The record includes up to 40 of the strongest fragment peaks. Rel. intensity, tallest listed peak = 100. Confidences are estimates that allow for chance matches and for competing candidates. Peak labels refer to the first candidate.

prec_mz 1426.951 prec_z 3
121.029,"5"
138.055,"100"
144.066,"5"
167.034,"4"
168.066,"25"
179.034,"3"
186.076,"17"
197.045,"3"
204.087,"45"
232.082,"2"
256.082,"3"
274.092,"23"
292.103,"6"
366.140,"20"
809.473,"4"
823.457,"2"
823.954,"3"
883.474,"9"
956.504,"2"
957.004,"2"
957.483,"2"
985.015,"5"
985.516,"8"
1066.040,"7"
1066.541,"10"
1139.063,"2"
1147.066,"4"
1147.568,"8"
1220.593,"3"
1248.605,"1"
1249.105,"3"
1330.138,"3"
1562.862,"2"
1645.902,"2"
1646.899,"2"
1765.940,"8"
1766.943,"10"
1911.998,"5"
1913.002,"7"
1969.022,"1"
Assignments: no assignments
Peptide call: unknown
Measured neutral mass: 4277.831 Da

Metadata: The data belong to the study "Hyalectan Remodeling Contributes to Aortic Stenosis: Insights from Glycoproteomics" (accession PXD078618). The analysed material came from Homo sapiens. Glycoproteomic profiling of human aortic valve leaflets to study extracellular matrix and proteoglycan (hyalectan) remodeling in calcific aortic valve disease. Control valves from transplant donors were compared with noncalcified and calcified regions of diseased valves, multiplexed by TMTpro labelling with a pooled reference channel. Conditions of this sample: material: aortic valve leaflet; extract: guanidine HCl extract, glycopeptide enriched (HILIC-Z); multiplexed groups: control valve, noncalcified and calcified regions of diseased valve, pooled reference. Proteins were subjected to digestion with trypsin. MS2 spectra: HCD, acquired on Orbitrap Ascend.